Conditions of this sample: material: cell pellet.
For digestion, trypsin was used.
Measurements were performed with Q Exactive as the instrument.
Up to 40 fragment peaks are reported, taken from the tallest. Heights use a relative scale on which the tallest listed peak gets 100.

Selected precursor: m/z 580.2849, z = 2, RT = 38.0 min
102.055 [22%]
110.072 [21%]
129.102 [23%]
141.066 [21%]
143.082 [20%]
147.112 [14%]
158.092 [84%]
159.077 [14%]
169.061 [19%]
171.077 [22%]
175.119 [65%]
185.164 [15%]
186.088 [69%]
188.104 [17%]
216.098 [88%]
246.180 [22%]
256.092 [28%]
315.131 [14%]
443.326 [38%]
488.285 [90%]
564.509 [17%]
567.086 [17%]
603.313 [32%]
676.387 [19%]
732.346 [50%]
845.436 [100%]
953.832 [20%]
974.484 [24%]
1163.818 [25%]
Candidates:
1. NAELEDAIER 99%
Molecular formula: C47H78N14O20; Precursor mass error: +3.1 ppm; Explained intensity: 56%; Bond coverage: 6 of 9; From protein: Outer membrane efflux protein (HMPREF9195_01034, A0AA87TF86); Measured neutral mass: 1158.555 Da
Assignments:
102.055 [22%] <imm(E)>
110.072 [21%] <?>
129.102 [23%] <?>
141.066 [21%] <?>
143.082 [20%] <?>
147.112 [14%] <?>
158.092 [84%] <a2>
159.077 [14%] <?>
169.061 [19%] <b2-NH3>
171.077 [22%] <?>
175.119 [65%] <y1>
185.164 [15%] <?>
186.088 [69%] <b2>
188.104 [17%] <?>
216.098 [88%] <?>
246.180 [22%] <?>
256.092 [28%] <?>
315.131 [14%] <b3>
443.326 [38%] <?>
488.285 [90%] <y4>
564.509 [17%] <?>
567.086 [17%] <?>
603.313 [32%] <y5>
676.387 [19%] <?>
732.346 [50%] <y6>
845.436 [100%] <y7>
953.832 [20%] <?>
974.484 [24%] <y8>
1163.818 [25%] <?>